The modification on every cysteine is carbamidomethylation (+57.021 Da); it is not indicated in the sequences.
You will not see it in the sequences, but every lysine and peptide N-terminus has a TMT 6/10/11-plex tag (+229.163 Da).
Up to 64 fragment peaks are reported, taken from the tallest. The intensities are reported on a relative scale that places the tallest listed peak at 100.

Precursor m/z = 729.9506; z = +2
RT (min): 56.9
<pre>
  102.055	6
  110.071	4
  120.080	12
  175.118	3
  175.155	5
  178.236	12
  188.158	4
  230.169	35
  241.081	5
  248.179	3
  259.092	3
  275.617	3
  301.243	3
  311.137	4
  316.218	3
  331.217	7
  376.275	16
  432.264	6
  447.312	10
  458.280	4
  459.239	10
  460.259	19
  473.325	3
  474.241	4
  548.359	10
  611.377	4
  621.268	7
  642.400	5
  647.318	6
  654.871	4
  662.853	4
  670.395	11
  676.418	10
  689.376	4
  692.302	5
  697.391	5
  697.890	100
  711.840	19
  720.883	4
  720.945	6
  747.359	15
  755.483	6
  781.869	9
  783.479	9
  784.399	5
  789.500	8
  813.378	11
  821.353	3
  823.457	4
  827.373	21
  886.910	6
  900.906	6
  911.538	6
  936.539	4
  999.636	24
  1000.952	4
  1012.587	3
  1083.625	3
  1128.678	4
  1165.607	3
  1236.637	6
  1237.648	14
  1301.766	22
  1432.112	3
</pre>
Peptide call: TEPLIQTAK
P(correct): 0.99
Other candidates: -
Modifications: only the fixed ones
Theoretical neutral mass: 1457.8859 Da
Mass error: +0.5 ppm
Share of listed intensity explained: 35%
Bonds covered: 7 of 8
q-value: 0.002
Cleavage: one end was not made by the enzyme
Fragment matches: [(102.055, "immonium E"), (230.169, "cleaved tag"), (331.217, "b1"), (376.275, "y1"), (432.264, "a2"), (447.312, "y2"), (460.259, "b2"), (548.359, "y3"), (642.400, "a4"), (670.395, "b4"), (676.418, "y4"), (720.945, "p-H2O^2+"), (755.483, "a5"), (783.479, "b5"), (789.500, "y5"), (911.538, "b6"), (999.636, "y7"), (1012.587, "b7"), (1083.625, "b8"), (1128.678, "y8")]

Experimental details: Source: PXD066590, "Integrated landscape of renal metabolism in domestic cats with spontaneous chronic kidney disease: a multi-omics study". Source species: Felis catus. Sample conditions: material: kidney cortex. The protease used was trypsin. The measurements were made on Orbitrap Fusion Lumos.